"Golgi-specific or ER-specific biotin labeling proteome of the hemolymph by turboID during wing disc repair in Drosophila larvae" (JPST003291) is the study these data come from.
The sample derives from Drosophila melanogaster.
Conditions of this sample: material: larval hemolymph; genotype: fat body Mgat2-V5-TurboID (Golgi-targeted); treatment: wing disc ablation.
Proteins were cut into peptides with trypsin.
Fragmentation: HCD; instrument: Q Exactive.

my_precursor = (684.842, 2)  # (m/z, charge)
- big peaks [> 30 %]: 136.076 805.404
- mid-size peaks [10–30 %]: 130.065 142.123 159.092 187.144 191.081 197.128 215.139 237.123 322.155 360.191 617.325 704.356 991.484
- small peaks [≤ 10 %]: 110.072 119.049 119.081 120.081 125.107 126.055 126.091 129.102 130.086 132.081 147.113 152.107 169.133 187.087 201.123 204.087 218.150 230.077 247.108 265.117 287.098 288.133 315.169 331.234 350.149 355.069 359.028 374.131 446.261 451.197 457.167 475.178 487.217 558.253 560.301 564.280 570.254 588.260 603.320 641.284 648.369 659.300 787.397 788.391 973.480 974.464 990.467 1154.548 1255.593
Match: LTYWTSGNDLAK (prob. 0.99)
Mods: none
Chemical formula: C62H93N15O20
Monoisotopic mass: 1367.6721 Da
Matched intensity: 77%
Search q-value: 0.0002
Protein match: Galactose-specific C-type lectin, isoform A (Lectin-galC1, Q9VIX1)
Protein's organism: Drosophila melanogaster
Precursor neutral mass: 1367.669 Da
Order not fixed by the main ion series: none
Fragment ions: 136.076 = imm. Y; 805.404 = y8; 159.092 = imm. W; 704.356 = y7; 991.484 = y9; 187.144 = a2; 360.191 = b3-H2O; 322.155 = internal YW-CO; 197.128 = b2-H2O; 215.139 = b2; 237.123 = internal TY-CO; 617.325 = y6; 1154.548 = y10; 350.149 = internal YW; 218.150 = y2; 147.113 = y1; 331.234 = y3; 374.131 = internal SGND; 129.102 = y1-H2O; 446.261 = y4; 130.086 = y1-NH3; 287.098 = internal GND; 787.397 = y8-H2O; 265.117 = internal TY; 288.133 = internal WT; 451.197 = internal TYW; 1255.593 = y11; 973.480 = y9-H2O; 974.464 = y9-NH3; 564.280 = b4; 560.301 = y5; 201.123 = y2-NH3; 247.108 = internal TY-H2O; 230.077 = internal ND